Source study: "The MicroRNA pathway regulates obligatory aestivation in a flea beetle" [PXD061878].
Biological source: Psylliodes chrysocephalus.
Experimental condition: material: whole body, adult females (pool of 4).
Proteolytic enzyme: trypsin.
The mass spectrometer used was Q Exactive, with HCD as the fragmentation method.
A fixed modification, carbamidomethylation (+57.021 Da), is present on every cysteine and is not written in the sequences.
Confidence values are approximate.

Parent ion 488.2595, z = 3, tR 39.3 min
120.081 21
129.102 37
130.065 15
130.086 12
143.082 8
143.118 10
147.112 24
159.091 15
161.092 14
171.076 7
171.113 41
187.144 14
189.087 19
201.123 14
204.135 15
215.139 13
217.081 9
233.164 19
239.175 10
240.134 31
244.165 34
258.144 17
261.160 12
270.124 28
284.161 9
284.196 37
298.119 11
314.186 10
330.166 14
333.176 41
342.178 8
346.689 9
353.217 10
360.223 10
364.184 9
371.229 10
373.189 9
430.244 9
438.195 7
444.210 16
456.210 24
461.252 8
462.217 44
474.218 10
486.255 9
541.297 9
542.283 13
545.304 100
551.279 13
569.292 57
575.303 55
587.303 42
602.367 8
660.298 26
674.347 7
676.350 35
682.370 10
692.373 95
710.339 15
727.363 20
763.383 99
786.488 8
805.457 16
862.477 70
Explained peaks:
147.11  y1
333.18  y3
462.22  y4
575.30  y5
676.35  y6
763.38  y7
258.14  b2
474.22  b4
587.30  b5
129.10  y1-H2O
130.09  y1-NH3
444.21  y4-H2O
330.17  y6-NH3^2
373.19  y7-H2O^2
240.13  b2-H2O
456.21  b4-H2O
569.29  b5-H2O
682.37  b6-H2O
Assignment: EKTDLLSTLEGEK (0.99)
Molecular formula: C62H107N15O25
Precursor mass error: +0.3 ppm
Matched intensity: 40%
Bonds covered: 9 of 12
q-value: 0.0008
Organism: Psylliodes chrysocephalus
Measured neutral mass: 1461.757 Da